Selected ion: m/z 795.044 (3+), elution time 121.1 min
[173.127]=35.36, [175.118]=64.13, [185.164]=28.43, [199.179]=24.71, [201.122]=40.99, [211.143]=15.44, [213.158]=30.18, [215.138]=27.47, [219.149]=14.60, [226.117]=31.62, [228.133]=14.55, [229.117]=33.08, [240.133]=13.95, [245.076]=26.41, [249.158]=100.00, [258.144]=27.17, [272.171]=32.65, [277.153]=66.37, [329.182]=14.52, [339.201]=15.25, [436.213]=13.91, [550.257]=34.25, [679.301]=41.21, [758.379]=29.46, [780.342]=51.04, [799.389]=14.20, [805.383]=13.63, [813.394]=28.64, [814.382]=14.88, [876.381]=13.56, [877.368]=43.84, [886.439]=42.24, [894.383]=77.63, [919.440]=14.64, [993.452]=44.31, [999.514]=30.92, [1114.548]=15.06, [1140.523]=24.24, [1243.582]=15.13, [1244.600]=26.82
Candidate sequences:
1) LPQQGSFQIDEFVNTENSSSR: high
PTMs: none
Matched intensity: 56%
Bond coverage: 14 of 20
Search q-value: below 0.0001
Measured neutral mass: 2382.110 Da
Peak assignments:
[173.127]=35.36 none, [175.118]=64.13 y1, [185.164]=28.43 none, [199.179]=24.71 none, [201.122]=40.99 internal ID-CO, [211.143]=15.44 b2, [213.158]=30.18 none, [215.138]=27.47 none, [219.149]=14.60 none, [226.117]=31.62 internal PQ, [228.133]=14.55 none, [229.117]=33.08 internal ID, [240.133]=13.95 none, [245.076]=26.41 internal DE, [249.158]=100.00 none, [258.144]=27.17 none, [272.171]=32.65 none, [277.153]=66.37 none, [329.182]=14.52 none, [339.201]=15.25 b3, [436.213]=13.91 y4, [550.257]=34.25 y5, [679.301]=41.21 y6, [758.379]=29.46 b7, [780.342]=51.04 y7, [799.389]=14.20 none, [805.383]=13.63 none, [813.394]=28.64 none, [814.382]=14.88 none, [876.381]=13.56 y8-H2O, [877.368]=43.84 y8-NH3, [886.439]=42.24 b8, [894.383]=77.63 y8, [919.440]=14.64 none, [993.452]=44.31 y9, [999.514]=30.92 b9, [1114.548]=15.06 b10, [1140.523]=24.24 y10, [1243.582]=15.13 b11, [1244.600]=26.82 none

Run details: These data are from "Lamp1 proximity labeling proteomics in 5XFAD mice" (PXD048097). The material is from Mus musculus. Sample conditions: treatment: proximity labeling with Lamp1 bait. For digestion, trypsin was used. MS instrument: Q Exactive | fragmentation: HCD.